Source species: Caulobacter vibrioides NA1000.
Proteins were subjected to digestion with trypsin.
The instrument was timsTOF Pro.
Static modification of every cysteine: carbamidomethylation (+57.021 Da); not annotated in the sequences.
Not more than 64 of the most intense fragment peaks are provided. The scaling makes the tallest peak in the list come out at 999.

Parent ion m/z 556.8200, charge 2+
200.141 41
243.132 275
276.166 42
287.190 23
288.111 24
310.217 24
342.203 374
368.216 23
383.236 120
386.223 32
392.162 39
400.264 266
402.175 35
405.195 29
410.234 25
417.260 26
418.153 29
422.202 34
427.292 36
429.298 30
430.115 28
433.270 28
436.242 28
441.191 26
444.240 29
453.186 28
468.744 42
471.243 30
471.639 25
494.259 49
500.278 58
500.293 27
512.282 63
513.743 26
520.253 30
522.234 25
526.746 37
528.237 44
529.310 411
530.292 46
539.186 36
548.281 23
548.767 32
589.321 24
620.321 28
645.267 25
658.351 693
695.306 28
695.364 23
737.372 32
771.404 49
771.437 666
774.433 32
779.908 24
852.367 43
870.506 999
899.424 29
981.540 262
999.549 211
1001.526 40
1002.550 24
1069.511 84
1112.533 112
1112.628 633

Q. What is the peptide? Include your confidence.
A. IEVLEEPKR (99%)

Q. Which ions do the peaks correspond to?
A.
400.264: y3 +PKR
529.310: y4 +E
658.351: y5 +E
771.437: y6 +L
386.223: y6(2+)
870.506: y7 +V
999.549: y8 +E
500.278: y8(2+)
243.132: b2 +IE
342.203: b3 +V
512.282: y4-17
981.540: y8-18
695.364: b6-18
1112.628: p
471.243: internal EVLE

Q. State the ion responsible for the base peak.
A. m/z 870.506 = y7; the last 7 residues (VLEEPKR), charge 1+.

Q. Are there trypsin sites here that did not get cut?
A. Missed sites: 1, after K8.

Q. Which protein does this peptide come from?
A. Cytochrome p450 (CCNA_00061, A0A0H3C2M5), residues 394 to 402.